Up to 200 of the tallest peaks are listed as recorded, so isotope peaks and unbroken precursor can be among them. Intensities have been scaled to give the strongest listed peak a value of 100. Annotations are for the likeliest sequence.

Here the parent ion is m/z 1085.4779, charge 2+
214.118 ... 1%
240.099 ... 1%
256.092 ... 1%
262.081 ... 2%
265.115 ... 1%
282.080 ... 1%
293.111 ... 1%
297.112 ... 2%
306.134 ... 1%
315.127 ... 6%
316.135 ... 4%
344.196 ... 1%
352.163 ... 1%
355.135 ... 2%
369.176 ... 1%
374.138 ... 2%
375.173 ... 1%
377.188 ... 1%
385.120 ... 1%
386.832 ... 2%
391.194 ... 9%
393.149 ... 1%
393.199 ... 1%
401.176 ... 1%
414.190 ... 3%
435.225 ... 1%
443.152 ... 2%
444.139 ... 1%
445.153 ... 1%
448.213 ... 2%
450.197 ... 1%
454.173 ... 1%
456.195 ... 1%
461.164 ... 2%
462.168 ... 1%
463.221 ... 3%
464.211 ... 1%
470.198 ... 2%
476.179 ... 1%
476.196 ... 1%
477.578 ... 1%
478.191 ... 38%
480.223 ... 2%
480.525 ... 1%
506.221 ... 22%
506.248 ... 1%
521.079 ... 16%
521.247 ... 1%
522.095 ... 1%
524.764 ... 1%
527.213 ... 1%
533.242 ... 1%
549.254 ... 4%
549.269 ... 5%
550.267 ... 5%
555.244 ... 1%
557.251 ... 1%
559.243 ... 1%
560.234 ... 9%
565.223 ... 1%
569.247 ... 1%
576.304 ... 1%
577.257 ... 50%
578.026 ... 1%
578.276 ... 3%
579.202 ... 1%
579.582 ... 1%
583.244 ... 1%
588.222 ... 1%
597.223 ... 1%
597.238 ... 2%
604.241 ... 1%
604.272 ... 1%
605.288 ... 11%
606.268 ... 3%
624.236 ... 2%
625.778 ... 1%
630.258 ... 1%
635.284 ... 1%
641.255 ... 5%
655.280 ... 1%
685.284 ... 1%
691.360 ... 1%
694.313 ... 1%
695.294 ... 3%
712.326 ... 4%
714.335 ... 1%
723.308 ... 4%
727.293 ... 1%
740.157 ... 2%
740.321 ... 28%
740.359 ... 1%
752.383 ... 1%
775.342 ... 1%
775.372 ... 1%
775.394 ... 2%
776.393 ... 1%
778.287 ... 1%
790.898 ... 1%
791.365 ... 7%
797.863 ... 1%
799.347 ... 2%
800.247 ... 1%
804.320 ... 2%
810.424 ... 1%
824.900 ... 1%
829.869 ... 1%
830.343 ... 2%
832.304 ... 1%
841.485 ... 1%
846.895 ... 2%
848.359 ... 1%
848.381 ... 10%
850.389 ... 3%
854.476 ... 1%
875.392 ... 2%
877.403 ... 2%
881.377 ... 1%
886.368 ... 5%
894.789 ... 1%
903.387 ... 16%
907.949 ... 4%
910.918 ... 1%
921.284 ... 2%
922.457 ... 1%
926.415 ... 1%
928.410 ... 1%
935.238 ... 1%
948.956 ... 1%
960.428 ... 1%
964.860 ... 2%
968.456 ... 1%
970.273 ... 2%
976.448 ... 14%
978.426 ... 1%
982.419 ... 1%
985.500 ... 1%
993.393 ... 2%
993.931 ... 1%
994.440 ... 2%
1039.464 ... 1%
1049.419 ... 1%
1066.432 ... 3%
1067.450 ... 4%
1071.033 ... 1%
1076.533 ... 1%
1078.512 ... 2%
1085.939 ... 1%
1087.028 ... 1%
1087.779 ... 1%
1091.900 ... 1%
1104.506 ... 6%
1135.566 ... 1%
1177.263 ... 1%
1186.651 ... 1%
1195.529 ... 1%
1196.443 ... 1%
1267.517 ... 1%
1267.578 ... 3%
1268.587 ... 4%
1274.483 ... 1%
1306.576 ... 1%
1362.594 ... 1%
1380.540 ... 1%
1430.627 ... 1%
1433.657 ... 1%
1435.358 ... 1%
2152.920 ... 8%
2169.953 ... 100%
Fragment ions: 293.111: int EY, 315.127: b3, 391.194: y3, 450.197: a4, 461.164: b4-NH3, 462.168: b4-NH3 iso1, 478.191: b4, 480.223: y8-NH3++, 506.221: y4, 549.269: a5, 555.244: int EYVY, 559.243: b5-H2O, 560.234: b5-NH3, 577.257: b5, 605.288: y5, 625.778: y10-NH3++, 712.326: a6, 723.308: b6-NH3, 740.321: b6, 791.365: y6, 846.895: y13++, 848.381: y7, 875.392: a7, 886.368: b7-NH3, 903.387: b7, 928.410: y14++, 976.448: y8, 1049.419: b8-NH3, 1066.432: b8, 1104.506: y9, 1267.578: y10, 1268.587: y10 iso1, 1430.627: y11, 2169.953: prec
Rank 1: NAEYVYYYQQGWVDSER
Estimated confidence: high
Runners-up: none found
Elemental formula: C99H132N24O32
Calculated monoisotopic mass: 2168.9439 Da
Explained intensity: 66%
Cleavages seen: 12 of 16
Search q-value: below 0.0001
Neutral mass: 2168.941 Da

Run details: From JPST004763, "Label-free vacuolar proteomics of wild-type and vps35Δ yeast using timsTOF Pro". Species of origin: Saccharomyces cerevisiae. Isolated vacuoles digested with the iST kit; label-free DDA-PASEF on a timsTOF Pro; searched against UniProt yeast with PEAKS Studio X at 1% FDR. Recorded for this sample: strain: BY4741; material: isolated vacuoles; genotype: vps35 deletion; time: stationary phase. For digestion, trypsin was used. Tandem mass spectra were obtained on timsTOF Pro.